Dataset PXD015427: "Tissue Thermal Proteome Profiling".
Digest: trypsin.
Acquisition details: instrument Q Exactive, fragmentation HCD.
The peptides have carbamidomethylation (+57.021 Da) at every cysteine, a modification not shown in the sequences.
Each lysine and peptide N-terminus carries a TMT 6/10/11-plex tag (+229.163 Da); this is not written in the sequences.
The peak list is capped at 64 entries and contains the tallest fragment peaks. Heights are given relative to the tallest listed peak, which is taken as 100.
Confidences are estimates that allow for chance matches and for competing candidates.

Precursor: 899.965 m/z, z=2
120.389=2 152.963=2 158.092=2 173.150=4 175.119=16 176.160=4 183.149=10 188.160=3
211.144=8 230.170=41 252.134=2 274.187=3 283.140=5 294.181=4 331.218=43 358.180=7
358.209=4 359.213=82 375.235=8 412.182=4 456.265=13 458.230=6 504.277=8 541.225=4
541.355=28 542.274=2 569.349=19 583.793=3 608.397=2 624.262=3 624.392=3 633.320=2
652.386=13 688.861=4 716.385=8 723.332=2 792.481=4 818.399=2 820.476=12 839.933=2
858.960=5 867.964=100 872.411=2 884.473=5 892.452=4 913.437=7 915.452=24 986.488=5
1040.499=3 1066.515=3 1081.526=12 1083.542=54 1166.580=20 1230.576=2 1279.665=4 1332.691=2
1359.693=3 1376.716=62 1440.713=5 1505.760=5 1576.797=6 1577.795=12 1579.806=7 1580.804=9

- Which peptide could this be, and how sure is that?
  1) EPIM[Oxidation]PAPGQEETVR [near certain]

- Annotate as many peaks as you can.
  158.09 [y1-NH3], 175.12 [y1], 183.15 [internal PI-CO], 211.14 [internal PI], 230.17 [tag ion], 274.19 [y2], 283.14 [internal PGQ], 331.22 [a1], 358.18 [internal PIM[Oxidation]], 358.21 [y3-NH3], 359.21 [b1], 375.24 [y3], 412.18 [internal PGQE], 456.27 [b2], 458.23 [y8++], 504.28 [y4], 541.23 [internal PGQEE], 541.36 [a3], 542.27 [y10++], 569.35 [b3], 633.32 [y5], 652.39 [b4-CH4SO], 716.39 [b4], 818.40 [y7], 820.48 [b6-CH4SO], 867.96 [parent-CH4SO++], 884.47 [b6], 915.45 [y8], 986.49 [y9], 1066.52 [y10-NH3], 1083.54 [y10], 1166.58 [y11-CH4SO], 1230.58 [y11], 1279.67 [y12-CH4SO], 1376.72 [y13-CH4SO], 1440.71 [y13]